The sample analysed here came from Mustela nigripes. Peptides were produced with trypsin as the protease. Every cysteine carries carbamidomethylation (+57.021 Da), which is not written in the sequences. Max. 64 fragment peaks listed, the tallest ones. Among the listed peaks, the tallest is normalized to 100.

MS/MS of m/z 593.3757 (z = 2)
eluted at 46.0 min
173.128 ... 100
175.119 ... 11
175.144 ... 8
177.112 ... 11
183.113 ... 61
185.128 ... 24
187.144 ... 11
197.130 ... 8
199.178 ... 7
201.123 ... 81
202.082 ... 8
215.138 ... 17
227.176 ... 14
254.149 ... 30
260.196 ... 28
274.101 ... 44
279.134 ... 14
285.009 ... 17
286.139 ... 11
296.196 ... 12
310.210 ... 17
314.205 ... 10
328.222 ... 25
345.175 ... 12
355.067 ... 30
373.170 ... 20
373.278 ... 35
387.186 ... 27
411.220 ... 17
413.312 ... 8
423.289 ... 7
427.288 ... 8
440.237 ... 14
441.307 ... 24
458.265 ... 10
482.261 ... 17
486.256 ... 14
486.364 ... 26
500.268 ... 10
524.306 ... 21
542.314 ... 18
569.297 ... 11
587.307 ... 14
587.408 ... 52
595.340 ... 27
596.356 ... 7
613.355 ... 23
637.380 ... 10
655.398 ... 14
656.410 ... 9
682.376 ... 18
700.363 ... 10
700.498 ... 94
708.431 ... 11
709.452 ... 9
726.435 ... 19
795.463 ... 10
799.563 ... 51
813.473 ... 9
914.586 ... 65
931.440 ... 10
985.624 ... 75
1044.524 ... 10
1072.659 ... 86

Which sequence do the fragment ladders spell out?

The precursor ion (m/z 593.3757, charge 2+) has a neutral mass of 1184.737 Da.

y series | from C-terminus | start H2O + H+ (19.018):
y2 260.196: +241.178 = a gap consistent with K + L/I
y3 373.278: +113.082 = L/I
y4 486.364: +113.086 = L/I
y5 587.408: +101.044 = T
y6 700.498: +113.090 = L/I
y7 799.563: +99.065 = V
y8 914.586: +115.023 = D
y9 985.624: +71.038 = A
y10 1072.659: +87.035 = S
Delta (MH+ - last y): 113.09 = L/I

Series: b; read from: N-terminus; start: a proton (1.007):
b2 201.123: +200.116 = a gap consistent with L/I + S, or T + V
b 387.186: +186.063 = a gap consistent with W, or A + D, or E + G
b 486.256: +99.070 = V
b 813.473: +327.217 = residues not identified by this step
Delta mass, final b ion to full peptide (MH+ minus water): 354.26 = residues not identified by this step

What the steps support is LSADVLTLL[241.178]; they leave the rest open. Any L could be I.

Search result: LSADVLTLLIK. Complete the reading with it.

- IK: calculated 241.179, observed 241.178
Peptide mass: 1184.738 Da (calculated).

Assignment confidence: 0.99
Marked peaks: 173.128 a2, 183.113 b2-H2O, 187.144 internal LT-CO, 197.130 internal LT-H2O, 199.178 internal LL-CO, 201.123 b2, 215.138 internal LT, 227.176 internal LL, 254.149 b3-H2O, 260.196 y2, 274.101 internal SAD, 286.139 internal ADV, 296.196 internal VLT-H2O, 310.210 internal LTL-H2O, 314.205 internal VLT, 328.222 internal LTL, 373.170 internal SADV, 373.278 y3, 387.186 b4, 427.288 internal VLTL, 441.307 internal LTLL, 486.256 b5, 486.364 y4, 587.408 y5, 682.376 b7-H2O, 700.498 y6, 795.463 b8-H2O, 799.563 y7, 813.473 b8, 914.586 y8, 985.624 y9, 1072.659 y10